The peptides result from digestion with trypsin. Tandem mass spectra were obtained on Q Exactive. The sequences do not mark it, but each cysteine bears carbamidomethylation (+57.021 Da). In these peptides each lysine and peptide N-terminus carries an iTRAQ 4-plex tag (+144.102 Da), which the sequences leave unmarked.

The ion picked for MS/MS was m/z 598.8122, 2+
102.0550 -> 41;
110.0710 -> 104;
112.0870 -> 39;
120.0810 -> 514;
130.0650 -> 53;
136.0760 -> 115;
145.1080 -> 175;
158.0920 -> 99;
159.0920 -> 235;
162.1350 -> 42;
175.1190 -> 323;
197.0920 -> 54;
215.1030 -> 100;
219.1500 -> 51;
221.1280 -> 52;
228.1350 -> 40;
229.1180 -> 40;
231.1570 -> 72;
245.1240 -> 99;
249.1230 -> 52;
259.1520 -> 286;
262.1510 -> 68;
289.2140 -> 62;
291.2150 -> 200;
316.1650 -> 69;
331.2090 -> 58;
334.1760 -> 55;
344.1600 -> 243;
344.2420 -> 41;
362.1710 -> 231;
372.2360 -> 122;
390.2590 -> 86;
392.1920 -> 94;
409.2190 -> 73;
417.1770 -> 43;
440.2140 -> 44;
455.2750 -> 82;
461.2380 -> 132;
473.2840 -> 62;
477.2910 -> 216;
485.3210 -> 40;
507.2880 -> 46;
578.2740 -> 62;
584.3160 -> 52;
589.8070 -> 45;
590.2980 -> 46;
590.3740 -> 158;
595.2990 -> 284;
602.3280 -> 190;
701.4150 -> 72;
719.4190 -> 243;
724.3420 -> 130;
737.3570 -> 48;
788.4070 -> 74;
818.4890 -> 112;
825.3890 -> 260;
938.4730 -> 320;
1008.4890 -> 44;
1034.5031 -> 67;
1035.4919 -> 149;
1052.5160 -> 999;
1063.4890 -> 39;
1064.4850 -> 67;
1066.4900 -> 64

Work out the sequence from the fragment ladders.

Precursor m/z 598.8122, charge 2+, neutral mass 1195.610 Da.

From a start of water plus a proton (19.018), the y ions read from the C-terminal end:
y1 175.1190: +156.1012 = R
y2 262.1510: +87.0320 = S
y3 409.2190: +147.0680 = F
y4 595.2990: +186.0800 = W
y5 724.3420: +129.0430 = E
y6 825.3890: +101.0470 = T
y7 938.4730: +113.0840 = L/I
Step from the last y ion to MH+: 258.14 = N with the terminal +144.10

b ladder from the N-terminus, baseline proton = 1.007:
b1 259.1520: +258.1447 = N with the terminal +144.10
b2 372.2360: +113.0840 = L/I
b3 473.2840: +101.0480 = T
b4 602.3280: +129.0440 = E
b5 788.4070: +186.0790 = W
Final b -> MH+ less water: 390.20 = a gap (residues unknown)

The matched peptide reads NLTEWFSR and has a calculated mass of 1195.611 Da. Caveat: nothing in these steps tells L from I.

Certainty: 99%
Fragment ions:
  102.0550 immonium E
  112.0870 immonium R-NH3
  120.0810 immonium F
  145.1080 whole tag
  158.0920 y1-NH3
  159.0920 immonium W
  175.1190 y1
  231.1570 a1
  245.1240 y2-NH3
  259.1520 b1
  262.1510 y2
  344.2420 a2
  372.2360 b2
  392.1920 y3-NH3
  409.2190 y3
  417.1770 int TEW
  455.2750 b3-H2O
  473.2840 b3
  578.2740 y4-NH3
  584.3160 b4-H2O
  589.8070 precursor-H2O 2+
  590.2980 precursor-NH3 2+
  595.2990 y4
  602.3280 b4
  724.3420 y5
  788.4070 b5
  825.3890 y6
  938.4730 y7